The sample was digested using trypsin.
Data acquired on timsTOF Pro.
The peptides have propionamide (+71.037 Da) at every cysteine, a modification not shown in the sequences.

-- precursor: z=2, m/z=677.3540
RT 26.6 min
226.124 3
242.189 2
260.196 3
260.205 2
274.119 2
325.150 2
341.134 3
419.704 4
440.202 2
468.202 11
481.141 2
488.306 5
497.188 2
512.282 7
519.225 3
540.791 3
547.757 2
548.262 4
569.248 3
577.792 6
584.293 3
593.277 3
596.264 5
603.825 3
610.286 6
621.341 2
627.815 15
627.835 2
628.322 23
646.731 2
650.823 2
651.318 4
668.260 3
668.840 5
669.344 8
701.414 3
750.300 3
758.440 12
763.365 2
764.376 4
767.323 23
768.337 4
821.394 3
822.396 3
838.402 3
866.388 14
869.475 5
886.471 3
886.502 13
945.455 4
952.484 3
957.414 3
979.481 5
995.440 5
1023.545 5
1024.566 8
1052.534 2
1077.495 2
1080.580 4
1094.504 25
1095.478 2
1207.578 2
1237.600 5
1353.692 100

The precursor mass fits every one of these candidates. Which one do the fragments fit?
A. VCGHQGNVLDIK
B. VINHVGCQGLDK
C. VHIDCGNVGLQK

A - VCGHQGNVLDIK. The counts of b and y ions that match are 19 for A, 3 for B and 2 for C.

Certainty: 99%
Peak annotations:
260.20 y2
274.12 b2
468.20 b4
488.31 y4
497.19 int CGHQ
512.28 y9^2+
540.79 y10^2+
547.76 b10^2+
596.26 b5
627.82 y11^2+
628.32 y11^2+ iso1
668.84 precursor-17^2+
701.41 y6
750.30 b7-17
758.44 y7
767.32 b7
838.40 a8
866.39 b8
869.48 y8-17
886.50 y8
979.48 b9
1023.55 y9
1077.50 b10-17
1080.58 y10
1094.50 b10
1207.58 b11
1237.60 y11-17
1353.69 precursor